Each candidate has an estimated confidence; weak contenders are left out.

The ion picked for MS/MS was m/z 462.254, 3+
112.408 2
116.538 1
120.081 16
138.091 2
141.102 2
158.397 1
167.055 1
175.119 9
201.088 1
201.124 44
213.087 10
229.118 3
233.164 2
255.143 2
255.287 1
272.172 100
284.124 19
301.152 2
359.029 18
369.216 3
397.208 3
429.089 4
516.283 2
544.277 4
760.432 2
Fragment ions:
175.119  y_1+ +R
272.172  y_2+ +P
760.432  y_6+
229.118  b_2+ +DL
255.143  y_2-NH3+
201.124  a_2+
213.087  internal PD
284.124  internal PDA
397.208  internal LPDA
544.277  internal PDALF
120.081  F immonium
Likeliest peptide: DLPDALFIIDPR (high)
Intensity explained: 83%
Backbone bonds with an ion: 4 of 11
From protein: Small ribosomal subunit protein uS2 (rpsB, P21464)
Residues: 156-167
Measured neutral mass: 1383.740 Da
Residues the ladder does not order: D1-L2, P3-L6, F7-D10

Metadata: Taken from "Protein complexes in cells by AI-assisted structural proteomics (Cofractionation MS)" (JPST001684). The sample material stems from Bacillus subtilis subsp. subtilis str. 168. Sample conditions: strain: 168. Proteins were proteolysed with trypsin. Instrument of acquisition: Q Exactive.